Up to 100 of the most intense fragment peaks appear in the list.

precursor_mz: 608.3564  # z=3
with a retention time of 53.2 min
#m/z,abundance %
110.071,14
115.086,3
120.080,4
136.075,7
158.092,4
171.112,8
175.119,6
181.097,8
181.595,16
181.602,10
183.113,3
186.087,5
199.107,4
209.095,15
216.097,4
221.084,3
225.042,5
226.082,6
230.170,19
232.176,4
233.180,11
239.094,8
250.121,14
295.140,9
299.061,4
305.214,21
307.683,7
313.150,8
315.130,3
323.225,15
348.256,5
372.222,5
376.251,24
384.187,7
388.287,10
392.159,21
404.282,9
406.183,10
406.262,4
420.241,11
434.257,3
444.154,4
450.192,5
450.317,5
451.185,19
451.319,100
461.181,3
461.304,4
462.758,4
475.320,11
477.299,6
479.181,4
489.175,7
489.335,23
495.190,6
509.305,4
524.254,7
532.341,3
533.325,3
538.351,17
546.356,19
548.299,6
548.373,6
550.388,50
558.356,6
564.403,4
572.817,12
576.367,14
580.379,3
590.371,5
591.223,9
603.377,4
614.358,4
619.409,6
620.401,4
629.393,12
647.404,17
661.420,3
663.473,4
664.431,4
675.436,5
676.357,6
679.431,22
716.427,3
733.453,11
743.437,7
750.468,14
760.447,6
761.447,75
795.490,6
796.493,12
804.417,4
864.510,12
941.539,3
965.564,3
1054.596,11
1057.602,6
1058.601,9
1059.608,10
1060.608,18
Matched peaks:
y(1) +K(tmtpro) 451.32
y(2) +V 550.39
y(3) +E 679.43
y(4) +A 750.47
y(5) +N 864.51
y(6) +T 965.56
b(1) +(tmtpro)-A 376.25
b(2) +L 489.34
b(3) +G 546.36
b(4) +T 647.40
b(5) +N 761.45
y(3)-18 661.42
b(4)-18 629.39
b(5)-18 743.44
b(7)-18 941.54
a(1) 348.26
a(4) 619.41
a(5) 733.45
internal TNP-18 295.14
internal TNP 313.15
internal NAE 315.13
internal PTNA 384.19
intact tag 305.21
Leading candidate: (tmtpro)-ALGTNPTNAEVK(tmtpro)
Est. probability: 99%
Modifications: a TMTpro tag on the N-terminus and a TMTpro tag on K12
Matched intensity: 44%
Bond coverage: 11 of 11
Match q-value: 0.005
Protein match: Myosin light chain 1/3, skeletal muscle isoform (Myl1, P05977)
Residues: 75-86
Protein's organism: Mus musculus
Observed mass: 1822.047 Da
Stretches of unproven order: none

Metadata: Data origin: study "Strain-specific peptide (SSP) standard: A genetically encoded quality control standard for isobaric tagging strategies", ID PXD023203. This sample is of Mus musculus origin. Mouse liver proteins digested with trypsin, peptides labelled with TMTpro 16-plex, pooled 1:1 across channels, C18 SPE; Orbitrap Eclipse LC-MS with hrMS2, SPS-MS3 or RTS-MS3 acquisition, with or without FAIMS. Sample conditions: material: liver; mixed channels: liver from 8 mouse strains (129S1/SvImJ, A/J, C57BL/6J, CAST/EiJ, NOD/ShiLtJ, NZO/HlLtJ, PWK/PhJ, WSB/EiJ). The sample was digested using trypsin. Measured on Orbitrap Eclipse (HCD).